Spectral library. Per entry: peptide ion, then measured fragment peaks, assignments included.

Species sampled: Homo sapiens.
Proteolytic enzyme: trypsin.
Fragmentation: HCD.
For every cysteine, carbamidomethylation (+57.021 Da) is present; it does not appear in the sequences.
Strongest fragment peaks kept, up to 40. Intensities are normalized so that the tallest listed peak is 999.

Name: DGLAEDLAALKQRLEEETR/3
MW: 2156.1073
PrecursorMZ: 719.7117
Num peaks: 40
120.081 55
129.102 151
145.097 87
147.113 77
173.056 77 b2
173.092 90 internal AE-CO
175.119 158 y1
185.092 53
201.087 65 internal AE
201.123 56
246.181 82
258.144 170 a3
276.166 310 y2
285.134 51
286.139 497 b3
316.113 95 internal AED
357.176 100 b4
384.188 51
405.209 73 y3
534.251 65 y4
594.819 86 y9^2
651.361 92 y10^2
686.879 271 y11^2
713.883 56 y12-NH3^2
717.346 65
722.398 421 y12^2
773.888 82
778.941 462 y13^2
827.943 59 y14-NH3^2
828.443 65 y14-NH3^2 13C
830.430 129
836.453 596 y14^2
886.972 88
891.970 99 y15-H2O^2
892.466 122 y15-NH3^2
900.975 751 y15^2
927.983 121 y16-NH3^2
936.493 999 y16^2
951.503 65
987.021 70
Reliability: 0.99